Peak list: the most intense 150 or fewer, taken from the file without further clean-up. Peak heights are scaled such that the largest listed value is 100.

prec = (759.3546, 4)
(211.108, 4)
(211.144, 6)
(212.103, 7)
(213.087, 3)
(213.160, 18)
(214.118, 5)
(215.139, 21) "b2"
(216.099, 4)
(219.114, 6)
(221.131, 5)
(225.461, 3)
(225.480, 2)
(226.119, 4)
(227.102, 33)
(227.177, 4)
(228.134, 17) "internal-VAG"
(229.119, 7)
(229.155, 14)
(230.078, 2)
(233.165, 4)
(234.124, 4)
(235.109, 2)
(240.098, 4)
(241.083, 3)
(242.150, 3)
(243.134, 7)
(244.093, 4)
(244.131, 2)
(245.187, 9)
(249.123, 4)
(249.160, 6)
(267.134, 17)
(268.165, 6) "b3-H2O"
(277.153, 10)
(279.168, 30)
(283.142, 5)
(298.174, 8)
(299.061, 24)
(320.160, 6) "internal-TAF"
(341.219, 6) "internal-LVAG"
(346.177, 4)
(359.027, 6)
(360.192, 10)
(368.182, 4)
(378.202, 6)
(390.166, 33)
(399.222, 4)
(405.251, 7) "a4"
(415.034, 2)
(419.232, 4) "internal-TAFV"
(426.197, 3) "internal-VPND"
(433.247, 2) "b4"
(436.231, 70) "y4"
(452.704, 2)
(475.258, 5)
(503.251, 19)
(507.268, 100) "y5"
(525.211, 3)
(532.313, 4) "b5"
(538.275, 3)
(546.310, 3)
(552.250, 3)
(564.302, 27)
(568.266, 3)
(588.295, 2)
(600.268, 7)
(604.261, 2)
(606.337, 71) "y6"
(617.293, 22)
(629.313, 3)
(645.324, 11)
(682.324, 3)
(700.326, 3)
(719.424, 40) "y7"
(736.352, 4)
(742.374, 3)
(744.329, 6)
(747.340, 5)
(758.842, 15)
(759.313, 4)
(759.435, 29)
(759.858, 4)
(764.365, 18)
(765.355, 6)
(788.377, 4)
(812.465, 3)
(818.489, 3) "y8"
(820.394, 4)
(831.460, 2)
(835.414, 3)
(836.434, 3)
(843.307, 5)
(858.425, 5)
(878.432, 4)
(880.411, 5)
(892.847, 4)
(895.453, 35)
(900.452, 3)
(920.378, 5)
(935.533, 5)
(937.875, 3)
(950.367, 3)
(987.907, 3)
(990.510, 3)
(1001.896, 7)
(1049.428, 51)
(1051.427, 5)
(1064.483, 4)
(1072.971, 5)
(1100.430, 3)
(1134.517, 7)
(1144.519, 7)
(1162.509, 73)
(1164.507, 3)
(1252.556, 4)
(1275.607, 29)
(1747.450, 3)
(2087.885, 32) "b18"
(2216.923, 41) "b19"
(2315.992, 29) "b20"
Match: ITAFVPNDGC[Carbamidomethyl]LNFIEENDEVLVAGFGR and a calcium ion in place of two protons (+37.947 Da), position not fixed by the fragments [40%]
Precursor neutral mass: 3033.389 Da

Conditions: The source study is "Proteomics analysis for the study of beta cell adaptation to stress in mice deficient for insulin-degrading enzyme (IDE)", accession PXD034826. Sample organism: Mus musculus. Proteins were digested with trypsin. Run on timsTOF. Processing: isotope clusters collapsed and converted to charge 1; other peaks left as measured.